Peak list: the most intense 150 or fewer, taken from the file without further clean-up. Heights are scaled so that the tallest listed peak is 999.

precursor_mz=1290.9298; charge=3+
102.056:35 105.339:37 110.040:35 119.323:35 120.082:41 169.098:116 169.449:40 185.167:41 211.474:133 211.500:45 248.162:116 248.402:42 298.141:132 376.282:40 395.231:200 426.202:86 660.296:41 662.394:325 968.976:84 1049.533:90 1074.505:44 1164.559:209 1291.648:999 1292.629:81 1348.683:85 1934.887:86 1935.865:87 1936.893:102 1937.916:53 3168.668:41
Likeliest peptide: MQGYDVLHPM[Oxidation]GWDAFGLPAEQYALDTGNDPAVFTK
Confidence: 45%
Not ruled out: M[Oxidation]QGYDVLHPMGWDAFGLPAEQYALDTGNDPAVFTK (prob. 10%)
Fragment annotation, assuming the first: 102.056 is imm. E; 120.082 is imm. F; 169.098 is PA internal; 248.162 is y2; 298.141 is PAE internal; 395.231 is y3; 426.202 is PAEQ internal; 662.394 is y6; 968.976 is y18 2+; 1049.533 is y10; 1164.559 is y11; 1348.683 is y13; 1934.887 is b17

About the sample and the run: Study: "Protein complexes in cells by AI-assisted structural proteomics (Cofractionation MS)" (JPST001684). The biological source of the sample is Bacillus subtilis subsp. subtilis str. 168. Conditions of this sample: strain: 168. The protein sample was treated with trypsin for digestion. The instrument used was Q Exactive.